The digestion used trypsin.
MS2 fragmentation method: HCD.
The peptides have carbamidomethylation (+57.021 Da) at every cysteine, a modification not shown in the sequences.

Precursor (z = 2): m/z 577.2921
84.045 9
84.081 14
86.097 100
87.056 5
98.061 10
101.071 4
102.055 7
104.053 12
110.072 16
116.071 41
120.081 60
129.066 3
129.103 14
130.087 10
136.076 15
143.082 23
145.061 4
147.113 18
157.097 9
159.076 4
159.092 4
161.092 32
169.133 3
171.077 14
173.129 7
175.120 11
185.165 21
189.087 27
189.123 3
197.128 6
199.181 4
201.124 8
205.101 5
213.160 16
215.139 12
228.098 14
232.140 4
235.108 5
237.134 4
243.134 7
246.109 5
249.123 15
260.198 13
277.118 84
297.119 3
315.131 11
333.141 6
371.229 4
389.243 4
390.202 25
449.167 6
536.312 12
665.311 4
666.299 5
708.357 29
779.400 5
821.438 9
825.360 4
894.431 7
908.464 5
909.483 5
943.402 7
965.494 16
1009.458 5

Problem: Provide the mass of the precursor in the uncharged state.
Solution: Subtract 1.00728 from the m/z and multiply the result by 2: 1152.570 Da.

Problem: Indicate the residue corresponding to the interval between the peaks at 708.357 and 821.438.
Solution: Delta = 113.081; match: leucine or isoleucine (L/I) (residue mass 113.084).

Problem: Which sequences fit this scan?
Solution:
  STGSIGDFELK, probability 99%

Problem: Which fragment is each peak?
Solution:
* 86.097 = Imm-L/I
* 277.118 = int(FE)
* 120.081 = Imm-F
* 161.092 = a2
* 708.357 = y6
* 189.087 = b2
* 390.202 = int(FEL)
* 147.113 = y1
* 965.494 = y9
* 249.123 = int(FE-CO)
* 228.098 = b3-H2O
* 84.081 = Imm-K-NH3
* 129.103 = y1-H2O
* 171.077 = b2-H2O
* 260.198 = y2
* 536.312 = y4
* 215.139 = int(EL-CO)
* 315.131 = b4-H2O
* 130.087 = y1-NH3
* 84.045 = Imm-E-H2O
* 821.438 = y7
* 201.124 = int(SI)
* 173.129 = int(SI-CO)
* 243.134 = int(EL)
* 102.055 = Imm-E
* 449.167 = int(GDFE)
* 333.141 = b4
* 246.109 = b3
* 371.229 = y3-H2O
* 389.243 = y3
* 145.061 = int(GS)
* 159.076 = int(TG)

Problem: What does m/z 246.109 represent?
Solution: m/z 246.109 corresponds to b3, i.e. the first 3 residues (STG), charge 1+.

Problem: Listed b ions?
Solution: b2, b3 and b4.